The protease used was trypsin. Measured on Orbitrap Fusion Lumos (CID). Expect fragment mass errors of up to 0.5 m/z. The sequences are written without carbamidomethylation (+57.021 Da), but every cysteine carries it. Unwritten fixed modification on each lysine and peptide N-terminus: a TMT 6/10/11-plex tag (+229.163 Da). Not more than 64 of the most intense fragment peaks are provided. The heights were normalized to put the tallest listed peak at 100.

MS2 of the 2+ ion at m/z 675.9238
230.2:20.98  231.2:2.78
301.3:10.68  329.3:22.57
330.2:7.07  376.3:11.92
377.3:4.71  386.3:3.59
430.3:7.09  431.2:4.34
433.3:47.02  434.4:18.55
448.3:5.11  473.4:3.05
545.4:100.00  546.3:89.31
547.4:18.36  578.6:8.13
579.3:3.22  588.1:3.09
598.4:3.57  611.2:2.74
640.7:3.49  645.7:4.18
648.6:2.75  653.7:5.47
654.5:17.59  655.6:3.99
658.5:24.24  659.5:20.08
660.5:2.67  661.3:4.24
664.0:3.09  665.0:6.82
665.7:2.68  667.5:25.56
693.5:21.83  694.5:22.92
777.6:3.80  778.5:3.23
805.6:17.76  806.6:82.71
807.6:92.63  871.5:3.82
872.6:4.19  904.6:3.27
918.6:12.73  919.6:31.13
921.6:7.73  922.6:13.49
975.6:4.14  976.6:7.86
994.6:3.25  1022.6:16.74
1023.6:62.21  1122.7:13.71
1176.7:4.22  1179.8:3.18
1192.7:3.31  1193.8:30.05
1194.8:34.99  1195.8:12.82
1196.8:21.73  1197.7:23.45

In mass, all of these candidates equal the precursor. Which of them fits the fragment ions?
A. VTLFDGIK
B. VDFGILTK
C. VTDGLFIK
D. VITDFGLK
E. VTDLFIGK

The answer is E, VTDLFIGK.

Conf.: 0.99
What each peak is: 301.3 a(1), 329.3 b(1), 376.3 y(1), 430.3 b(2), 433.3 y(2), 434.4 y(2) 13C, 545.4 b(3), 658.5 b(4), 693.5 y(4), 777.6 a(5), 805.6 b(5), 806.6 y(5), 904.6 y(6)-NH3, 918.6 b(6), 921.6 y(6), 975.6 b(7), 1022.6 y(7)